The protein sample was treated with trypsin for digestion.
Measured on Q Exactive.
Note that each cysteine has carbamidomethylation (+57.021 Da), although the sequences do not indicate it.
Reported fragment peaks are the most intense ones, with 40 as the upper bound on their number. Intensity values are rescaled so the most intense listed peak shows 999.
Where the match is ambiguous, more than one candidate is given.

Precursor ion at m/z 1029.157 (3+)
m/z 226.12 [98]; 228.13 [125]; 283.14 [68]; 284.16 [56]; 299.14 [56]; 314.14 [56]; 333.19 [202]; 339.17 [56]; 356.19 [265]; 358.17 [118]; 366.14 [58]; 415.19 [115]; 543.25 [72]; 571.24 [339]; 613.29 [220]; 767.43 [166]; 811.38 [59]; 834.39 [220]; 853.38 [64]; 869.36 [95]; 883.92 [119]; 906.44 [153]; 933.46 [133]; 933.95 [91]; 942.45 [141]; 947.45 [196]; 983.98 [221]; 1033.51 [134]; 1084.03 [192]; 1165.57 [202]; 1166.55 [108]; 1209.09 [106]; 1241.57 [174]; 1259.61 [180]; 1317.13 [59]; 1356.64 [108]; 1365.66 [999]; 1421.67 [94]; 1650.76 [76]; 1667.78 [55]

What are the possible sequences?
NLQPDTSYTVTVVPVYTEGDGGRTSDTGR, 0.99

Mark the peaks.
y26²⁺ = 1365.66, b3 = 356.19, y19²⁺ = 983.98, y16²⁺ = 834.39, y3 = 333.19, y22²⁺ = 1165.57, y21²⁺ = 1084.03, y24²⁺ = 1259.61, y9 = 906.44, y20²⁺ = 1033.51, y18²⁺ = 933.46, b2 = 228.13, y17²⁺ = 883.92, y26-H2O²⁺ = 1356.64, y23²⁺ = 1209.09, internal QP = 226.12, y16-NH3 = 1650.76, y25²⁺ = 1317.13, b3-NH3 = 339.17, internal PDT = 314.14, y16 = 1667.78

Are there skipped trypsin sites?
Count: 1. Location: after R23.

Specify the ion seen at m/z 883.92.
At m/z 883.92: y17²⁺, corresponding to the last 17 residues (VPVYTEGDGGRTSDTGR), charge 2+.

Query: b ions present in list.
b2 and b3.

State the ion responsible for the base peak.
mz=1365.66; ion=y26²⁺; description=the last 26 residues (PDTSYTVTVVPVYTEGDGGRTSDTGR), charge 2+